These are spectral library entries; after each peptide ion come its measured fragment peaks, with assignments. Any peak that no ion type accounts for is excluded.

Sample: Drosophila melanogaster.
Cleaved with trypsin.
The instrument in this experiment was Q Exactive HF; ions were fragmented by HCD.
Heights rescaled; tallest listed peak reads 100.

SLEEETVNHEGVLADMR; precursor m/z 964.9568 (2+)
102.055,3 [immonium E] 110.072,3 [immonium H] 173.128,23 [a2] 175.119,10 [y1] 201.123,18 [b2]
213.087,3 [int(ET-H2O)] 231.097,3 [int(ET)] 241.082,5 [int(EE-H2O)] 252.109,3 [int(NH)] 259.092,10 [int(EE)]
289.132,4 [y2-NH3] 306.159,100 [y2] 312.156,3 [b3-H2O] 330.166,11 [b3] 370.125,3 [int(EEE-H2O)]
388.134,5 [int(EEE)] 421.187,6 [y3] 441.199,3 [b4-H2O] 459.209,7 [b4] 492.223,8 [y4]
514.253,3 [y9^2] 570.241,3 [b5-H2O] 571.276,3 [y10^2] 588.249,5 [b5] 605.308,13 [y5]
689.297,4 [b6] 704.378,3 [y6] 726.846,2 [y13-H2O^2] 735.854,4 [y13^2] 761.397,25 [y7]
770.356,5 [b7-H2O] 791.865,3 [y14-NH3^2] 800.376,5 [y14^2] 856.387,3 [y15-NH3^2] 864.896,5 [y15^2]
890.440,20 [y8] 955.949,5 [precursor-H2O^2] 956.445,12 [precursor-NH3^2] 1011.473,3 [a9] 1027.499,20 [y9]
1039.471,4 [b9] 1124.513,6 [y10-NH3] 1141.542,33 [y10] 1168.511,7 [b10] 1225.537,3 [b11]
1240.610,12 [y11] 1324.612,6 [b12] 1341.656,10 [y12] 1437.684,3 [b13] 1470.702,5 [y13]
1606.734,2 [b15-NH3] 1623.753,10 [b15]
Confidence: 0.99

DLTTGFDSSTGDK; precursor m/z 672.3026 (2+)
120.081,25 [immonium F] 129.102,50 [y1-H2O] 130.087,23 [y1-NH3] 147.113,26 [y1] 201.123,100 [a2]
229.118,40 [b2] 312.156,12 [b3-H2O] 319.162,9 [y3] 420.208,12 [y4] 507.241,11 [y5]
594.273,19 [y6] 709.300,20 [y7] 856.368,15 [y8] 913.390,43 [y9] 1014.435,24 [y10]
1115.484,15 [y11]
Confidence: 0.99